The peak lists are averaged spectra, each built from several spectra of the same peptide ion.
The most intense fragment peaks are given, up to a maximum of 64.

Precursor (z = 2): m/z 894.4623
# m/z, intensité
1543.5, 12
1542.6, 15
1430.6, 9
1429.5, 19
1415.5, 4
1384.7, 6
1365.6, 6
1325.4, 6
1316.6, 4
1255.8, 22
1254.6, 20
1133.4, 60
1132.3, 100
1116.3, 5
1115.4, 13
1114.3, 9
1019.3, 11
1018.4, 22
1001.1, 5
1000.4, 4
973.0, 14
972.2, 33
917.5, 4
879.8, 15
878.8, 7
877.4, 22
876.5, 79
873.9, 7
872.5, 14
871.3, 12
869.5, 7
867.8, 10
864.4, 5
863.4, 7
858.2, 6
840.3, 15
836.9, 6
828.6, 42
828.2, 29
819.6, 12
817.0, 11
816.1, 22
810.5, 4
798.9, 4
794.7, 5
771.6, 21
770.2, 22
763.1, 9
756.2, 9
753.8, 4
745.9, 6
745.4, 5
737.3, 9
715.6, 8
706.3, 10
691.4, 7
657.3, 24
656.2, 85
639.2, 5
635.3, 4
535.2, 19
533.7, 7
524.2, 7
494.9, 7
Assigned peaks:
mz,ion
639.2,y6-NH3
656.2,y6
657.3,y6 13C
745.4,b6
770.2,y7
816.1,b7
817.0,b7 13C
871.3,y8
917.5,b8
972.2,y9
1000.4,b9-H2O
1018.4,b9
1019.3,b9 13C
1114.3,b10-H2O
1115.4,b10-NH3
1116.3,b10-NH3 13C
1132.3,b10
1133.4,b10 13C
1316.6,b12
1365.6,y13-H2O
1429.5,b13
1430.6,b13 13C
1542.6,b14
1543.5,b14 13C
Best hit: LYQPQDATTNPSLILN, 0.99
Mods: none | Molecular formula: C79H126N20O27 | Calculated mass: 1786.9101 Da | Share of listed intensity explained: 51% | Species: Escherichia coli | Residues the ladder does not order: L1-D6, P11-S12, L15-N16

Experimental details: Organism of origin: Escherichia coli. The fragmentation method was CID. MS2 resolution: low (0.5 m/z tolerance).